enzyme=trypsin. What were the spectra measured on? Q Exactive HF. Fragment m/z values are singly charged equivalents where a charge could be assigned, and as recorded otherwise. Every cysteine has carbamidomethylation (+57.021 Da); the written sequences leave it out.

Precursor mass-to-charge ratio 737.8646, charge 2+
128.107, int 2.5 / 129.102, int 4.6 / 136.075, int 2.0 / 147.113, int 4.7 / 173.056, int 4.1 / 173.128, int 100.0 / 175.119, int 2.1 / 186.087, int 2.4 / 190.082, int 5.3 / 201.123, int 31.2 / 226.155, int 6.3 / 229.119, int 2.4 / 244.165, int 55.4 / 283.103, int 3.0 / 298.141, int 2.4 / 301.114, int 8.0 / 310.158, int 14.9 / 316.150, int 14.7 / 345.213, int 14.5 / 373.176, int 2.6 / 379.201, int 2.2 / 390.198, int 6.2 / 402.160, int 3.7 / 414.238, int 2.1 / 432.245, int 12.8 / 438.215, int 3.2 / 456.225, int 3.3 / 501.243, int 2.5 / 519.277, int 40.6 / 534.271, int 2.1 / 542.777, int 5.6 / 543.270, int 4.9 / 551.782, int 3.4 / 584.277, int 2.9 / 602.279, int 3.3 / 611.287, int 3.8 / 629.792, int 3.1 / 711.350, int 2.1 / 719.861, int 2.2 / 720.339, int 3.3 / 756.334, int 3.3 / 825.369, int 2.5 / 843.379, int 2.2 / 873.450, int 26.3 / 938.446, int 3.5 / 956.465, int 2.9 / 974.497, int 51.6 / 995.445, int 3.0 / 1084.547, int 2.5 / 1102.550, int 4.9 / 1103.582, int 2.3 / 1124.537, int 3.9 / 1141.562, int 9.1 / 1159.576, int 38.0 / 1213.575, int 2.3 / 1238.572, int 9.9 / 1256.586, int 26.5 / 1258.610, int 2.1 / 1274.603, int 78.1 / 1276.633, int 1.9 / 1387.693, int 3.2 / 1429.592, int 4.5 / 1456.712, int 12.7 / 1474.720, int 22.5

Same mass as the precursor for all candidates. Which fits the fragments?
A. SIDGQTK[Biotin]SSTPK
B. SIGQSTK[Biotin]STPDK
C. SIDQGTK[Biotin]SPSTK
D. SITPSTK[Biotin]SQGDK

The peptide is SIDGQTK[Biotin]SSTPK (A).

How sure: 0.90
Ions assigned: 129.102 -> y(1)-H2O, 147.113 -> y(1), 173.056 -> internal-DG, 173.128 -> a(2), 186.087 -> internal-GQ, 201.123 -> b(2), 226.155 -> y(2)-H2O, 229.119 -> internal-ID, 244.165 -> y(2), 298.141 -> b(3)-H2O, 301.114 -> internal-DGQ, 316.150 -> b(3), 345.213 -> y(3), 373.176 -> b(4), 402.160 -> internal-DGQT, 414.238 -> y(4)-H2O, 432.245 -> y(4), 438.215 -> internal-TK[Biotin]-H2O, 456.225 -> internal-TK[Biotin], 519.277 -> y(5), 542.777 -> y(8)-H2O²⁺, 543.270 -> y(8)-NH3²⁺, 551.782 -> y(8)²⁺, 602.279 -> b(6), 873.450 -> y(6), 938.446 -> b(7)-H2O, 974.497 -> y(7), 1084.547 -> y(8)-H2O, 1102.550 -> y(8), 1141.562 -> y(9)-H2O, 1159.576 -> y(9), 1256.586 -> y(10)-H2O, 1274.603 -> y(10), 1387.693 -> y(11), 1474.720 -> p